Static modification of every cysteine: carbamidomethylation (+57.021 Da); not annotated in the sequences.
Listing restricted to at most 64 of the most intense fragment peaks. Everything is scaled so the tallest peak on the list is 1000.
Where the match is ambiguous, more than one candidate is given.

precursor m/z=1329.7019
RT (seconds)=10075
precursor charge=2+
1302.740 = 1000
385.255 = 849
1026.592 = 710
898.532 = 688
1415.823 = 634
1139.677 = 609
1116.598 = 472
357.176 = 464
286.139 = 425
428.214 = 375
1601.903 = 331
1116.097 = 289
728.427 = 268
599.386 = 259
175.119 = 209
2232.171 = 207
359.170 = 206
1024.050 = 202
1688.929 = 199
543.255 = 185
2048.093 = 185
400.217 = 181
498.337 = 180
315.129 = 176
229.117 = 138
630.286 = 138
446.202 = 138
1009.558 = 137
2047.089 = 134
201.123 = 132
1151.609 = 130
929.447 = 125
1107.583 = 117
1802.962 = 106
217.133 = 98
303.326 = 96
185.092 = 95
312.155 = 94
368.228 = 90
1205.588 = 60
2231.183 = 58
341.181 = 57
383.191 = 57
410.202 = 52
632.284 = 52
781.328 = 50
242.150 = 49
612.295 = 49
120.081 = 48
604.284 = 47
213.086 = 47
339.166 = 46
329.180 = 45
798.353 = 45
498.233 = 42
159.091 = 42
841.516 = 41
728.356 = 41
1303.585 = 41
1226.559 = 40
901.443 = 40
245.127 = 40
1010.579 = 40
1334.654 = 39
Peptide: DLGAAPSPFNSWLYIQGLETLPLR, probability 0.99
Calculated mass: 2657.3853 Da
Precursor error: +1.5 ppm
Bonds covered: 19 of 23
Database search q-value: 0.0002
Peak annotations:
y1 175.119
y3 385.255
y4 498.337
y5 599.386
y6 728.427
y7 841.516
y8 898.532
y9 1026.592
y10 1139.677
y11 1302.740
y12 1415.823
y13 1601.903
y14 1688.929
y15 1802.962
y17 2047.089
y17(2+) 1024.050
y19 2231.183
y19(2+) 1116.097
y20(2+) 1151.609
b2 229.117
b3 286.139
b4 357.176
b5 428.214
b7 612.295
y3-NH3 368.228
y9-NH3 1009.558
y19-NH3(2+) 1107.583
b4-H2O 339.166
b5-H2O 410.202
a2 201.123
a4 329.180
a5 400.217
PS internal 185.092
PF-CO internal 217.133
IQ internal 242.150
PF internal 245.127
PFN internal 359.170
SPFN internal 446.202
PSPFN internal 543.255
PSPFNS internal 630.286
PFNSW internal 632.284
imm F 120.081
imm W 159.091
y19(2+) isotope 1116.598
y17 isotope 2048.093

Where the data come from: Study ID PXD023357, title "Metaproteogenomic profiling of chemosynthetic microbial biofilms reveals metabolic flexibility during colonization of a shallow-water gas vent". Recorded for this sample: organism: microbial mat metagenome (Epsilon- and Gammaproteobacteria); material: filamentous microbial biofilm; setting: shallow-water marine gas vent, about 3 m depth; extract: total protein, Laemmli buffer and urea, in-gel trypsin digest; method: label-free nanoLC-MS/MS, C18, Q Exactive HF, data-dependent acquisition. The peptides come from proteins digested with trypsin.